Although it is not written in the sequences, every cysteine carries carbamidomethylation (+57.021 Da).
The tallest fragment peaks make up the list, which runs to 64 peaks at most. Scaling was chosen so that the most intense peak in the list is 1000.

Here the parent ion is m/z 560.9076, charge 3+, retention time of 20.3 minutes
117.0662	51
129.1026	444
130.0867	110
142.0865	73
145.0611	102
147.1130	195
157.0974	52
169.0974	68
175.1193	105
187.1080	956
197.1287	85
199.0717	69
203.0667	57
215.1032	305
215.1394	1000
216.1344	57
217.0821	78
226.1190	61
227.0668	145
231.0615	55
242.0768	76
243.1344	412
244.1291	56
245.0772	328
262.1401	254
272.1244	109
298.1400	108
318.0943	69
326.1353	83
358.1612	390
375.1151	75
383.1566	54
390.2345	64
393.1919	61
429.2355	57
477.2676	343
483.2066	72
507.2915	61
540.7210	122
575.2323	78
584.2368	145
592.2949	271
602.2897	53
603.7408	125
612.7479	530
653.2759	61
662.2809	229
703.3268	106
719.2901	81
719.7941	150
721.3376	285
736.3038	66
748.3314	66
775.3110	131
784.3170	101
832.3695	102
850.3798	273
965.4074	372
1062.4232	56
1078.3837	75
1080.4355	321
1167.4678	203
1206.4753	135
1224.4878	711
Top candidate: IEDVGSDDEEDSKDK (very high, 99%)
Monoisotopic mass: 1679.7010 Da
Precursor error: -0.0 ppm
Matched intensity: 89%
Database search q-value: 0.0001
Observed mass: 1679.701 Da
Order taken from the database: none
Peak assignments: {"147.1130": "y_1", "262.1401": "y_2", "390.2345": "y_3", "477.2676": "y_4", "592.2949": "y_5", "721.3376": "y_6", "850.3798": "y_7", "965.4074": "y_8", "483.2066": "y_8²⁺", "1080.4355": "y_9", "540.7210": "y_9²⁺", "1167.4678": "y_10", "584.2368": "y_10²⁺", "1224.4878": "y_11", "612.7479": "y_11²⁺", "662.2809": "y_12²⁺", "719.7941": "y_13²⁺", "784.3170": "y_14²⁺", "243.1344": "b_2", "358.1612": "b_3", "129.1026": "y_1-H2O", "130.0867": "y_1-NH3", "244.1291": "y_2-H2O", "187.1080": "y_3-NH3²⁺", "703.3268": "y_6-H2O", "832.3695": "y_7-H2O", "1062.4232": "y_9-H2O", "575.2323": "y_10-H2O²⁺", "1206.4753": "y_11-H2O", "603.7408": "y_11-H2O²⁺", "653.2759": "y_12-H2O²⁺", "775.3110": "y_14-H2O²⁺", "215.1394": "a_2", "117.0662": "int. GS-CO", "145.0611": "int. GS", "157.0974": "int. VG", "203.0667": "int. SD", "215.1032": "int. DV", "216.1344": "int. SK", "217.0821": "int. ED-CO", "227.0668": "int. ED-H2O", "231.0615": "int. DD", "245.0772": "int. ED", "272.1244": "int. DVG", "318.0943": "int. SDD", "375.1151": "int. GSDD"}

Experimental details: organism=Sparus aurata. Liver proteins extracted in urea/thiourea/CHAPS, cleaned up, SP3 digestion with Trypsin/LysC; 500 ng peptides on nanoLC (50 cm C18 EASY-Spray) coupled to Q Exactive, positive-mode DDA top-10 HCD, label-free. Sample conditions: material: liver; trial: overcrowding; time: 54 days. The sample was digested using trypsin. Instrument | Q Exactive.